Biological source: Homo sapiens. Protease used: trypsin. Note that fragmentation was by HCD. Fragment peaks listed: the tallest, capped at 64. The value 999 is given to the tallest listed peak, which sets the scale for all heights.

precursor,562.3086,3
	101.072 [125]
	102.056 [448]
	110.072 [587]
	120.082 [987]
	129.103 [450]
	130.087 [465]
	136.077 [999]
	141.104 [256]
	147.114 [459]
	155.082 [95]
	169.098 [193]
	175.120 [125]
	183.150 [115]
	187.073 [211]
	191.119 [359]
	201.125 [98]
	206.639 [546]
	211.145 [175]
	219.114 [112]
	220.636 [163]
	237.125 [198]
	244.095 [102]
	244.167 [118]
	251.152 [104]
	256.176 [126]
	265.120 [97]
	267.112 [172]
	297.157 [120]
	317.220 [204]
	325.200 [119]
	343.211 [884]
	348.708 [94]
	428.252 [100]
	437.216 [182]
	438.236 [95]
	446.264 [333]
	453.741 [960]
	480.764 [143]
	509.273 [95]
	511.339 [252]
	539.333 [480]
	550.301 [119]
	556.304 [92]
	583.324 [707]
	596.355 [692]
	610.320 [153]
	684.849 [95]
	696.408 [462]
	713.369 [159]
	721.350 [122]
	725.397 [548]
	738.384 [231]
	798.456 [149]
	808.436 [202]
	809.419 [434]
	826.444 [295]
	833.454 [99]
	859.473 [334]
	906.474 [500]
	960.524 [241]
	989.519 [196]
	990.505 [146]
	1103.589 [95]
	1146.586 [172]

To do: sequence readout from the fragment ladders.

The uncharged mass of the precursor at m/z 562.3086 (3+) is 1683.904 Da.

Stepping through the y ions from the C-terminus, beginning from water plus a proton (19.018):
y1 147.114: +128.096 = K
y3 317.220: +170.106 = a gap consistent with A + V, or G + L/I
y4 446.264: +129.044 = E
y5 583.324: +137.060 = H
y6 696.408: +113.084 = L/I
y7 859.473: +163.065 = Y
y8 960.524: +101.051 = T
y(n) 1146.586: +186.062 = a gap consistent with W, or A + D, or E + G
Spacing between the final y ion and MH+: 538.33 = residues left unassigned

b-ion ladder, read starting at the N-terminus, from a single proton (1.007):
b2 256.176: +255.169 = a gap consistent with R + V
b3 343.211: +87.035 = S
b5 539.333: +196.122 = a gap consistent with P + V
b6 596.355: +57.022 = G
b7 725.397: +129.042 = E
b8 826.444: +101.047 = T
b9 989.519: +163.075 = Y

So far the sequence reads (255.169 Da)S(196.122 Da)GETYLHE(170.106 Da)K, with masses in place of the unread parts. Any L could be I.

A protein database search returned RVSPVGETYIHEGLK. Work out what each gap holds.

255.169 Da is RV, whose residues add up to 255.170.
196.122 Da is PV, whose residues add up to 196.121.
170.106 Da is GL, whose residues add up to 170.106.
Whole peptide: calculated 1683.894 Da, measured 1683.904.

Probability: 99%
Interpreted peaks:
m/z 136.077: immonium Y
m/z 120.082: b2-NH3++
m/z 343.211: b3
m/z 583.324: y5
m/z 596.355: b6
m/z 110.072: immonium H
m/z 725.397: b7
m/z 539.333: b5
m/z 130.087: y1-NH3
m/z 696.408: y6
m/z 147.114: y1
m/z 129.103: y1-H2O
m/z 102.056: immonium E
m/z 809.419: b8-NH3
m/z 859.473: y7
m/z 446.264: y4
m/z 826.444: b8
m/z 511.339: a5
m/z 960.524: y8
m/z 187.073: int(GE)
m/z 317.220: y3
m/z 808.436: b8-H2O
m/z 237.125: int(TY-CO)
m/z 989.519: b9
m/z 437.216: int(IHEG)
m/z 267.112: int(HE)
m/z 1146.586: y10
m/z 220.636: b4++
m/z 713.369: b13++
m/z 798.456: a8
m/z 480.764: y8++
m/z 256.176: b2
m/z 325.200: b3-H2O
m/z 251.152: int(IH)
m/z 428.252: y4-H2O
m/z 265.120: int(TY)
m/z 684.849: b12++
m/z 348.708: y6++
m/z 556.304: precursor-H2O+++